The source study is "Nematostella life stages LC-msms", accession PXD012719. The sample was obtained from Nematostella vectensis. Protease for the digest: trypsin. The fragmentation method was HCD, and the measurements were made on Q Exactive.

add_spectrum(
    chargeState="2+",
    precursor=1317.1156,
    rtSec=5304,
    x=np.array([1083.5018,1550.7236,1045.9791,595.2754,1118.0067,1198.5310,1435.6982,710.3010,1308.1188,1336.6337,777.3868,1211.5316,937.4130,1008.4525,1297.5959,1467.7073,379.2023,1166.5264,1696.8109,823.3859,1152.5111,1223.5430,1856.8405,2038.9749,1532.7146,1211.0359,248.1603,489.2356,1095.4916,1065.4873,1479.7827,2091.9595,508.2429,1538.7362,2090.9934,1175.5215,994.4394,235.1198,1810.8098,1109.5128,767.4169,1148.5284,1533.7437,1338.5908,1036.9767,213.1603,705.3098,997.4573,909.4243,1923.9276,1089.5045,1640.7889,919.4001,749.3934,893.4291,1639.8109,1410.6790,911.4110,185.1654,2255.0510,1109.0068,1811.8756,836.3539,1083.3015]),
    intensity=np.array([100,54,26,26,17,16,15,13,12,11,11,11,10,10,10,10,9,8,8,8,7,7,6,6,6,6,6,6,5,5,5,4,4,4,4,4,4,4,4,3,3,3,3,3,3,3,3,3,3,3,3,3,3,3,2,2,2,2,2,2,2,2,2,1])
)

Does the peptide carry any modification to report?
Yes. Mods: carbamidomethylation on C9.

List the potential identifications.
LVADGSPHC(+57.02)GTAGIVDPYLDSEMTK
Reliability: very high

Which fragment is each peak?
248.1603 [y2+], 379.2023 [y3+], 508.2429 [y4+], 595.2754 [y5+], 710.3010 [y6+], 823.3859 [y7+], 1083.5018 [y9+], 1198.5310 [y10+], 1297.5959 [y11+], 1410.6790 [y12+], 1467.7073 [y13+], 1538.7362 [y14+], 1696.8109 [y16+], 1856.8405 [y17+], 997.4573 [y18++], 1045.9791 [y19++], 1089.5045 [y20++], 1118.0067 [y21++], 1175.5215 [y22++], 1211.0359 [y23++], 213.1603 [b2+], 777.3868 [b8+], 937.4130 [b9+], 994.4394 [b10+], 1095.4916 [b11+], 1166.5264 [b12+], 1223.5430 [b13+], 1336.6337 [b14+], 1435.6982 [b15+], 1550.7236 [b16+], 1923.9276 [b19+], 2038.9749 [b20+], 2255.0510 [b22+], 1065.4873 [y9-H2O+], 1036.9767 [y19-H2O++], 1109.0068 [y21-H2O++], 919.4001 [b9-H2O+], 1148.5284 [b12-H2O+], 1532.7146 [b16-H2O+], 185.1654 [a2+], 749.3934 [a8+], 909.4243 [a9+], 1308.1188 [parent-H2O++], 235.1198 [int(PH)], 489.2356 [int(DPYL)], 705.3098 [int(PYLDSE)], 1109.5128 [y21-H2O++ iso1], 1211.5316 [y23++ iso1]

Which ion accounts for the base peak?
The peak at m/z 1083.5018 is y9+: the last 9 residues (PYLDSEMTK), charge 1+.

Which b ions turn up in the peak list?
b2, b8, b9, b10, b11, b12, b13, b14, b15, b16, b19, b20 and b22.